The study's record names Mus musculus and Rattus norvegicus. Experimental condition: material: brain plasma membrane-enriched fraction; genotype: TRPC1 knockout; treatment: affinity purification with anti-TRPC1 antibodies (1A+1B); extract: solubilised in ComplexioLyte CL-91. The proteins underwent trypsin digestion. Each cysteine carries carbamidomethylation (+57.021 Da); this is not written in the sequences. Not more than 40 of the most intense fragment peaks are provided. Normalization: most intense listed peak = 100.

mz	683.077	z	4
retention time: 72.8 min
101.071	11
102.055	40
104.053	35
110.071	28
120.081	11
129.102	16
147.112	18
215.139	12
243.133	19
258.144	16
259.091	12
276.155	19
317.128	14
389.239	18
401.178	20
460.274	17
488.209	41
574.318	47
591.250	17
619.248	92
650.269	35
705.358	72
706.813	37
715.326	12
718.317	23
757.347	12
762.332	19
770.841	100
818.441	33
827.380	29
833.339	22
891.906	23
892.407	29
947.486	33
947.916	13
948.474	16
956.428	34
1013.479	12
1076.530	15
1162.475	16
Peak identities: y1 (147.112) | y2 (276.155) | y3 (389.239) | y4 (460.274) | y5 (574.318) | y6 (705.358) | y7 (818.441) | y8 (947.486) | y9 (1076.530) | b3 (401.178) | b4 (488.209) | b5 (619.248) | b6 (718.317) | b7 (833.339) | b10 (1162.475) | b11(2+) (650.269) | b12(2+) (706.813) | b13(2+) (770.841) | b14(2+) (827.380) | b15(2+) (891.906) | b16(2+) (956.428) | b19(3+) (757.347) | y1-H2O (129.102) | y2-H2O (258.144) | b13-NH3(2+) (762.332) | b16-NH3(2+) (947.916) | a5 (591.250) | int IE-CO (215.139) | int IE (243.133) | int EE (259.091) | int MNA (317.128) | imm Q (101.071) | imm E (102.055) | imm M (104.053) | imm H (110.071) | b15(2+) isotope (892.407) | y8 isotope (948.474)
Sequence: REDSMVDNSQHLQIEELMNALEK - 99%
PTMs: none | Formula: C112H185N33O42S2 | Share of listed intensity explained: 97% | Bonds covered: 18 of 22 | Neutral mass: 2728.279 Da | Order not fixed by the main ion series: R1-D3, N8-Q10